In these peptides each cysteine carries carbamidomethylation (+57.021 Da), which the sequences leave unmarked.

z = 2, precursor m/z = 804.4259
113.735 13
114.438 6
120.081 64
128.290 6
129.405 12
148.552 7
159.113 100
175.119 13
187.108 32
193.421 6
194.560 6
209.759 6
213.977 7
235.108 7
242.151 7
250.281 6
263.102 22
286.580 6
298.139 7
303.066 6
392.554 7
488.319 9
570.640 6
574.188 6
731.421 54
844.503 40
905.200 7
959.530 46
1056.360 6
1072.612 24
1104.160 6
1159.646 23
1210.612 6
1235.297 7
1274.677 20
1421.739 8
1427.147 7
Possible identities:
1. SVFDSLDLGWSLLR - near certain
Modifications: none | Molecular formula: C74H114N18O22 | Theoretical neutral mass: 1606.8355 Da | Precursor error: +1.1 ppm | Explained intensity: 75% | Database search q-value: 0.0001 | Measured neutral mass: 1606.837 Da | Residues the ladder does not order: S1-V2, G9-W10, S11-L13
Ion assignments:
a2: 159.113
imm F: 120.081
y6: 731.421
y8: 959.530
y7: 844.503
b2: 187.108
y9: 1072.612
y10: 1159.646
internal FD: 263.102
y11: 1274.677
y1: 175.119
y4: 488.319
y12: 1421.739
internal FD-CO: 235.108

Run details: Proteins were subjected to digestion with trypsin. These spectra were measured on Q Exactive.